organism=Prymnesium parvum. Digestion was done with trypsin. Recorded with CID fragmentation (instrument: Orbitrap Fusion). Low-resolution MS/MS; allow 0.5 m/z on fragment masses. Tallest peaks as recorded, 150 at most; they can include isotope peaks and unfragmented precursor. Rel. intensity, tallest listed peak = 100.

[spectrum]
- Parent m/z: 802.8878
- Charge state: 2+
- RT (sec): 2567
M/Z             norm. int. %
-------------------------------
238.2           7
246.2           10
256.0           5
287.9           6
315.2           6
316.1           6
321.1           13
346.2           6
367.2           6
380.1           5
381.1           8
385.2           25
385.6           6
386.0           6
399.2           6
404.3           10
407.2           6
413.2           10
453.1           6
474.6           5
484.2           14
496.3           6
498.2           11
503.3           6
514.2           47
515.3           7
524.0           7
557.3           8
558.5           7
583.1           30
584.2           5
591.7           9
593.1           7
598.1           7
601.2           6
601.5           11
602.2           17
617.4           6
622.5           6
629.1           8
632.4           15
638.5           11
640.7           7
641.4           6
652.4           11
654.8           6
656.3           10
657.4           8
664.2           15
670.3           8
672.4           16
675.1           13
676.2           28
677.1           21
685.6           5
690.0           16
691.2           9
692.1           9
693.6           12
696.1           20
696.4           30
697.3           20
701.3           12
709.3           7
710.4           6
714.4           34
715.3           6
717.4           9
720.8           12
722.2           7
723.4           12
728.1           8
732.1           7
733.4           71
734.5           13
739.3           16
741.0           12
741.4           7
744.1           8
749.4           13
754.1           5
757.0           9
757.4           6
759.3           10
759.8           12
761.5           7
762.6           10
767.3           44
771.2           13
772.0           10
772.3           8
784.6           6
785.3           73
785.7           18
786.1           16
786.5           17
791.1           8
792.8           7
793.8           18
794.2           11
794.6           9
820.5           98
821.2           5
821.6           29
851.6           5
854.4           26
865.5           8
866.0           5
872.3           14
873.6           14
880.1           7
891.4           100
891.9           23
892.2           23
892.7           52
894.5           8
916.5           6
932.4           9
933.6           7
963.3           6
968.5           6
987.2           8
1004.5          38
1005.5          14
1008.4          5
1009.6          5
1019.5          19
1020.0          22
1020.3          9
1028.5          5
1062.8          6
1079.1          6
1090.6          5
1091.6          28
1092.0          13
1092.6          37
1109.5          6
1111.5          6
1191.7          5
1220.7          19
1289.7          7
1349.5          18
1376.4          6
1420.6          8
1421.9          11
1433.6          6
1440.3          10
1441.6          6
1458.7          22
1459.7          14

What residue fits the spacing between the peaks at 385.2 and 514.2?
Delta = 129.0; match: glutamate (E) (residue mass 129.0).

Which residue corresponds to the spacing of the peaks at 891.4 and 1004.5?
The gap is 113.1, which matches leucine or isoleucine (L/I), residue mass 113.1.

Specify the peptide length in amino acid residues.
18 residues long.

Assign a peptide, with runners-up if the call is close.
{"PSAEESIASGGGGTSAVK": "very strong, 99%"}

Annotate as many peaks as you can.
b3-H2O 238.2
y2 246.2
b4 385.2
y4 404.3
b5-H2O 496.3
b5 514.2
b5 isotope 515.3
b7-H2O 696.4
b7 714.4
b7 isotope 715.3
y9 733.4
y9 isotope 734.5
a8 757.4
b8-H2O 767.3
b8 785.3
parent-H2O++ 793.8
y10 820.5
b9-H2O 854.4
y11 891.4
b11-H2O 968.5
y12 1004.5
y12 isotope 1005.5
y13 1091.6
y14 1220.7
y15 1349.5
y16 1420.6
b17 1458.7
b17 isotope 1459.7